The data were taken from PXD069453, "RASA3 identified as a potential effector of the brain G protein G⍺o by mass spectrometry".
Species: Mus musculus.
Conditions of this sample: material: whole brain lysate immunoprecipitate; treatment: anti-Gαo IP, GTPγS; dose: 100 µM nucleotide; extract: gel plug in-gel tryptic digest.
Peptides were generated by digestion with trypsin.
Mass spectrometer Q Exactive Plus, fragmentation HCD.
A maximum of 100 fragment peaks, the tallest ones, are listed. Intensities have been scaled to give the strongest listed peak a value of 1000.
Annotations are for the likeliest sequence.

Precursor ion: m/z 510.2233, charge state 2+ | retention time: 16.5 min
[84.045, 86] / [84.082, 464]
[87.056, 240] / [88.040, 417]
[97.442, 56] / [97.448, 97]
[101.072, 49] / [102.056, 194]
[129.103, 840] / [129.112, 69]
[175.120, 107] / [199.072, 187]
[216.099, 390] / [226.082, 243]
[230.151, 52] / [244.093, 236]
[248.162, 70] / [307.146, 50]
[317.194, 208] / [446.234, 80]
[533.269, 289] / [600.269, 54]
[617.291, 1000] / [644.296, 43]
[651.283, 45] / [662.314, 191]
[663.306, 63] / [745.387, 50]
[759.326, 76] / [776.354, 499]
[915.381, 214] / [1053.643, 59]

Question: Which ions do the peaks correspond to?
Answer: y1 +R 175.120 | y3 +AA 317.194 | y4 +E 446.234 | y5 +S 533.269 | y6 +E 662.314 | y7 +N 776.354 | b2 +NE 244.093 | y6-H2O 644.296 | y7-NH3 759.326 | b2-H2O 226.082 | a1 87.056 | a2 216.099 | imm E-H2O 84.045 | imm E 102.056

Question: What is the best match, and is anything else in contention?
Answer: NENESEAAR (confidence 0.99)

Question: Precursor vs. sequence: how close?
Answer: We calculate m/z 510.2231, so the error is +0.5 ppm.

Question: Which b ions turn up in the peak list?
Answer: b2.

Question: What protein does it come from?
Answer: Vacuolar protein sorting-associated protein 4A (Vps4a, Q8VEJ9), residues 237 to 245.

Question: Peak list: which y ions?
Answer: y1, y3, y4, y5, y6 and y7.